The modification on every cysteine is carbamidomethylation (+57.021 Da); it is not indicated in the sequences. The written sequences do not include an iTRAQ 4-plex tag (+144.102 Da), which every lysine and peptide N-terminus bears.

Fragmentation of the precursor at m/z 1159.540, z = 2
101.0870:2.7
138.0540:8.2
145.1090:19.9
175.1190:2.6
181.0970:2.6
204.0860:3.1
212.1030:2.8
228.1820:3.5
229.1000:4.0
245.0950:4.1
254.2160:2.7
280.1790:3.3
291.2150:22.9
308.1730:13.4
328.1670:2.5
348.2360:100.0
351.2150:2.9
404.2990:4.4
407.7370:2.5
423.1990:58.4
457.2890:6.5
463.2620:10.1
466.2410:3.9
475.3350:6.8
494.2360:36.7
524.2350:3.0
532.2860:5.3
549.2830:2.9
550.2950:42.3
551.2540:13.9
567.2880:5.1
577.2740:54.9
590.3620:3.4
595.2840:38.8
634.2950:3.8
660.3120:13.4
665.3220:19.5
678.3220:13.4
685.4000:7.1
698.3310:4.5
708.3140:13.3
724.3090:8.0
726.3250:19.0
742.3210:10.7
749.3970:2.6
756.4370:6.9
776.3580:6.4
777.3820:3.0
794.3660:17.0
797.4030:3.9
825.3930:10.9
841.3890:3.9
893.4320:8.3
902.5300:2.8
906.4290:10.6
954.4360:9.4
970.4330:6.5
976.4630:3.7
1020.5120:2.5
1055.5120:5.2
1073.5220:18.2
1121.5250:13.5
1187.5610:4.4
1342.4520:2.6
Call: YDATM(ox)VEINPMVEDSDGK
Certainty: 75%
Other contenders: YDATMVEINPM(ox)VEDSDGK (confidence 20%)
The doubt is over which residue is modified.
Protein: Succinate--CoA ligase [ADP-forming] subunit beta, mitochondrial (Sucla2, Q9Z2I9); Position in protein: 250-267; Precursor neutral mass: 2317.065 Da
Annotation (first sequence):
m/z 145.1090: whole tag
m/z 212.1030: internal NP
m/z 229.1000: internal PM
m/z 280.1790: a1+
m/z 291.2150: y1+
m/z 308.1730: b1+
m/z 328.1670: internal PMV
m/z 348.2360: y2+
m/z 423.1990: b2+
m/z 463.2620: y3+
m/z 466.2410: a3+
m/z 494.2360: b3+
m/z 532.2860: y4-H2O+
m/z 550.2950: y4+
m/z 567.2880: a4+
m/z 577.2740: b4-H2O+
m/z 595.2840: b4+
m/z 665.3220: y5+
m/z 678.3220: b5-CH4SO+
m/z 724.3090: b5-H2O+
m/z 742.3210: b5+
m/z 776.3580: y6-H2O+
m/z 794.3660: y6+
m/z 841.3890: b6+
m/z 893.4320: y7+
m/z 906.4290: b7-CH4SO+
m/z 970.4330: b7+
m/z 1121.5250: y9+

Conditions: Sample source (organism): Mus musculus. Sample conditions: material: sperm; itraq mix: Cmtm4 knockout and wild type. Peptides were produced with trypsin as the protease. These spectra were measured on Q Exactive.